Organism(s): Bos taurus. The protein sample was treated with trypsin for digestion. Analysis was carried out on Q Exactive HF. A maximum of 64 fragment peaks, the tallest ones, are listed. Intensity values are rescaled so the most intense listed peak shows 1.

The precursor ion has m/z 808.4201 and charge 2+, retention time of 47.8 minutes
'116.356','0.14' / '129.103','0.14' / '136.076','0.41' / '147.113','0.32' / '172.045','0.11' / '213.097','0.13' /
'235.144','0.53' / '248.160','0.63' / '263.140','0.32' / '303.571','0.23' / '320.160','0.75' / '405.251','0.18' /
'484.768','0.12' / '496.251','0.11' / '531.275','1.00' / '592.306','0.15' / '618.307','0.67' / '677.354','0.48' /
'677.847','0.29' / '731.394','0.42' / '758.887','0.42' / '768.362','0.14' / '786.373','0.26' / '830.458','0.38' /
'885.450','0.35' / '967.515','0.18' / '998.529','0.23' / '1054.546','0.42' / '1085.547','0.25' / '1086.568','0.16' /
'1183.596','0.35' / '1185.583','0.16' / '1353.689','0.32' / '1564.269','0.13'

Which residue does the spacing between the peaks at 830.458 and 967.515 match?
That is a gap of 137.057, so it matches histidine (H) (residue mass 137.059).

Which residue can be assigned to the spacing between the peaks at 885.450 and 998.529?
gap=113.079; residue=leucine or isoleucine (L/I); residue mass=113.084

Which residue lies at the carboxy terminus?
Lysine, written K.

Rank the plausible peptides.
VYGIESHVLSPGETK
Est. probability: 0.99
Competing matches: none

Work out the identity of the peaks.
y1 = 147.113, y2 = 248.160, y5 = 531.275, y6 = 618.307, y7 = 731.394, y8 = 830.458, y9 = 967.515, y10 = 1054.546, y11 = 1183.596, y11²⁺ = 592.306, y13 = 1353.689, y13²⁺ = 677.354, y14²⁺ = 758.887, b2 = 263.140, b3 = 320.160, b7 = 786.373, b8 = 885.450, b9 = 998.529, b10 = 1085.547, y1-H2O = 129.103, b7-H2O = 768.362, a2 = 235.144, Imm-Y = 136.076

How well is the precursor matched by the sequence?
With a calculated m/z of 808.4199, the error comes to +0.2 ppm.

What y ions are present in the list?
y1, y2, y5, y6, y7, y8, y9, y10, y11, y13 and y14.

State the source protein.
Sarcosine dehydrogenase (SARDH, E1BB28), residues 175 to 189.

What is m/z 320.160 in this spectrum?
Peak m/z 320.160 -> b3: the first 3 residues (VYG), charge 1+.